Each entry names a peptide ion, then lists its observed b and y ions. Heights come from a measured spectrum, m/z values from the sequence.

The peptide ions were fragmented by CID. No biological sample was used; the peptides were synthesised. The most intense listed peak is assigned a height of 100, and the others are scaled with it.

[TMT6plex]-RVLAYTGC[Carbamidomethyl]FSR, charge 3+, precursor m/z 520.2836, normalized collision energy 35
575.8157 / 100 <b8^2+>
626.2715 / 88 <y5>
692.8658 / 75 <b10^2+>
727.3192 / 67 <y6>
649.3499 / 56 <b9^2+>
416.7657 / 31 <b5^2+>
495.8003 / 30 <b7^2+>
569.2501 / 27 <y4>
467.2896 / 25 <b6^2+>
445.6949 / 24 <y7^2+>
409.2194 / 22 <y3>
890.3825 / 22 <y7>
335.2341 / 16 <b4^2+>
175.1190 / 15 <y1>
669.4609 / 15 <b4>
193.6393 / 13 <b1^2+>
299.7155 / 13 <b3^2+>
598.4238 / 11 <b3>
832.5242 / 11 <b5>
587.2897 / 10 <y10^2+>
243.1735 / 9 <b2^2+>
485.3397 / 8 <b2>
961.4196 / 7 <y8>
262.1510 / 5 <y2>
386.2713 / 5 <b1>
1074.5037 / 5 <y9>
285.1287 / 4 <y4^2+>
364.1632 / 4 <y6^2+>
1173.5721 / 4 <y10>
481.2134 / 3 <y8^2+>
313.6394 / 2 <y5^2+>
990.5934 / 2 <b7>
1150.6240 / 2 <b8>
933.5719 / 1 <b6>

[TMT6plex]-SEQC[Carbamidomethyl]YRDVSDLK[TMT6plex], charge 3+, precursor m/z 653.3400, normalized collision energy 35
735.3301 / 100 <b10^2+>
489.3598 / 81 <y2>
584.7664 / 37 <b7^2+>
691.4188 / 17 <y4>
790.4872 / 14 <y5>
376.2757 / 11 <y1>
446.2448 / 11 <b2>
734.3340 / 10 <b4>
756.8875 / 10 <y10^2+>
604.3867 / 9 <y3>
527.2529 / 8 <b6^2+>
905.5141 / 8 <y6>
574.3034 / 7 <b3>
791.8721 / 7 <b11^2+>
634.3005 / 5 <b8^2+>
692.8583 / 5 <y9^2+>
821.4088 / 5 <y11^2+>
897.3974 / 5 <b5>
612.8429 / 4 <y8^2+>
677.8166 / 4 <b9^2+>
317.2022 / 3 <b1>
1469.6528 / 2 <b10>
531.3113 / 1 <y7^2+>
1168.5254 / 1 <b7>

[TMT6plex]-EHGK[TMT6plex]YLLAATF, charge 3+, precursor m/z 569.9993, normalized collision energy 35
721.4320 / 100 <b9^2+>
685.9135 / 51 <b8^2+>
650.3949 / 46 <b7^2+>
771.9559 / 22 <b10^2+>
593.8528 / 20 <b6^2+>
537.3109 / 14 <b5^2+>
267.1339 / 13 <y2>
522.2922 / 9 <y5>
553.2932 / 6 <b3>
455.7792 / 5 <b4^2+>
248.6395 / 3 <b2^2+>
496.2717 / 3 <b2>
675.3926 / 3 <y10^2+>
359.2128 / 2 <b1>
166.0863 / 1 <y1>
338.1711 / 1 <y3>
409.2082 / 1 <y4>
606.8631 / 1 <y9^2+>
798.4396 / 1 <y7>

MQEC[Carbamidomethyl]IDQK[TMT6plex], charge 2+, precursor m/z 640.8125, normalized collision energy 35
619.3613 / 100 <y3>
1021.5186 / 55 <y6>
376.2757 / 49 <y1>
504.3343 / 45 <y2>
892.4760 / 43 <y5>
732.4453 / 28 <y4>
777.2906 / 20 <b6>
260.1064 / 19 <b2>
389.1489 / 19 <b3>
662.2637 / 17 <b5>
575.2922 / 14 <y7^2+>
511.2629 / 13 <y6^2+>
905.3492 / 13 <b7>
549.1796 / 12 <b4>
446.7416 / 2 <y5^2+>
366.7263 / 1 <y4^2+>

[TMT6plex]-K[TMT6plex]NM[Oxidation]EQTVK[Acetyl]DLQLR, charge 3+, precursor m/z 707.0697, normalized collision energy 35
795.9317 / 100 <b9^2+>
529.3456 / 91 <y4>
814.4781 / 23 <y6>
457.2769 / 22 <y7^2+>
571.8300 / 22 <y9^2+>
644.3726 / 19 <y5>
653.3655 / 19 <b7^2+>
913.5466 / 18 <y7>
603.8313 / 15 <b6^2+>
916.5031 / 15 <b11^2+>
489.2781 / 13 <b4^2+>
553.3074 / 13 <b5^2+>
738.4183 / 13 <b8^2+>
1014.5942 / 13 <y8>
1142.6528 / 10 <y9>
852.4738 / 9 <b10^2+>
973.0450 / 8 <b12^2+>
507.8008 / 7 <y8^2+>
351.2392 / 4 <b2^2+>
587.4281 / 4 <b1>
416.2616 / 3 <y3>
766.8905 / 3 <y12^2+>
288.2030 / 2 <y2>
294.2177 / 2 <b1^2+>
424.7569 / 2 <b3^2+>
701.4710 / 2 <b2>
977.5490 / 2 <b4>
1271.6954 / 2 <y10>
407.7427 / 1 <y6^2+>
636.3513 / 1 <y10^2+>
848.5064 / 1 <b3>

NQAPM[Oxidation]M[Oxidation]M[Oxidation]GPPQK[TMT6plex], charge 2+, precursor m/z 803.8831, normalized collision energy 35
647.3138 / 100 <y9^2+>
682.8323 / 24 <y10^2+>
755.4613 / 13 <y5>
698.4398 / 12 <y4>
1293.6202 / 9 <y9>
376.2757 / 7 <y1>
746.8616 / 4 <y11^2+>
314.1459 / 3 <b3>
852.3049 / 3 <b7>
909.3263 / 3 <b8>
601.3871 / 2 <y3>
705.2695 / 2 <b6>
902.4967 / 2 <y6>
1049.5321 / 2 <y7>
1231.4905 / 2 <b11>
243.1088 / 1 <b2>
1196.5675 / 1 <y8>
1364.6573 / 1 <y10>

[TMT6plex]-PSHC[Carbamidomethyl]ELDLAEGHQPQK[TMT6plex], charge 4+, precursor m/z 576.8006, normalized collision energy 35
601.3871 / 100 <y3>
568.6052 / 76 <b13^3+>
531.9526 / 41 <y12^3+>
562.3065 / 40 <y8^2+>
732.9041 / 39 <y11^2+>
676.3620 / 36 <y10^2+>
788.3748 / 33 <b12^2+>
551.3139 / 29 <b3>
618.8485 / 29 <y9^2+>
691.3346 / 29 <b10^2+>
477.2393 / 25 <b6^2+>
462.2667 / 24 <y6^2+>
591.2947 / 24 <b8^2+>
526.7880 / 23 <y7^2+>
797.4254 / 18 <y12^2+>
376.2757 / 17 <y1>
626.8133 / 17 <b9^2+>
852.4041 / 17 <b13^2+>
301.1972 / 12 <y3^2+>
375.2068 / 11 <y8^3+>
719.8453 / 7 <b11^2+>
643.6423 / 6 <b15^3+>
711.3445 / 6 <b4>
729.4457 / 6 <y4>
877.4407 / 6 <y13^2+>
600.9561 / 5 <b14^3+>
276.1606 / 4 <b3^2+>
420.6972 / 4 <b5^2+>
433.7559 / 4 <y5^2+>
412.9015 / 2 <y9^3+>
451.2438 / 2 <y10^3+>
488.9384 / 2 <y11^3+>
1068.4982 / 2 <b7>
252.6708 / 1 <y2^2+>
585.2962 / 1 <y13^3+>
840.3871 / 1 <b5>
1438.6833 / 1 <b11>

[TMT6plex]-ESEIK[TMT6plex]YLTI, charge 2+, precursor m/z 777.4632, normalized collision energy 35
711.9159 / 100 <b8^2+>
598.3604 / 36 <y8^2+>
661.3920 / 36 <b7^2+>
604.8500 / 26 <b6^2+>
523.3184 / 14 <b5^2+>
575.2874 / 8 <b3>
1195.7135 / 8 <y8>
979.6389 / 6 <y6>
688.3715 / 5 <b4>
866.5549 / 4 <y5>
359.2128 / 3 <b1>
509.2970 / 3 <y4>
1108.6815 / 2 <y7>
446.2448 / 1 <b2>
1045.6294 / 1 <b5>

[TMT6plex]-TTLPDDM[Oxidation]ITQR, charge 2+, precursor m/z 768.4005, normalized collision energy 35
872.4563 / 100 <b6>
664.3447 / 67 <y5>
545.3496 / 50 <b3>
757.4293 / 50 <b5>
991.4513 / 50 <y8>
779.3716 / 33 <y6>
432.2656 / 17 <b2>

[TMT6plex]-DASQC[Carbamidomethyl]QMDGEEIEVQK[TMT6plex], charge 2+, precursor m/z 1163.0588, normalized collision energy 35
603.4027 / 100 <y3>
919.4141 / 92 <b6>
974.5720 / 70 <y6>
504.3343 / 68 <y2>
1050.4546 / 65 <b7>
732.4453 / 63 <y4>
1275.6630 / 62 <y9>
845.5294 / 60 <y5>
1480.5881 / 57 <b11>
1351.5455 / 55 <b10>
1722.7148 / 50 <b13>
631.3249 / 49 <b4>
1165.4816 / 49 <b8>
1406.7035 / 47 <y10>
1593.6722 / 41 <b12>
791.3555 / 38 <b5>
376.2757 / 35 <y1>
1821.7832 / 31 <b14>
1822.8513 / 30 <y13>
1694.7927 / 27 <y12>
503.2663 / 26 <b3>
1980.9204 / 25 <y15>
1949.8418 / 23 <b15>
345.1971 / 22 <b1>
416.2343 / 19 <b2>
1534.7621 / 18 <y11>
1222.5029 / 16 <b9>
1103.6146 / 14 <y7>
1909.8833 / 13 <y14>
955.4453 / 2 <y14^2+>
990.9639 / 2 <y15^2+>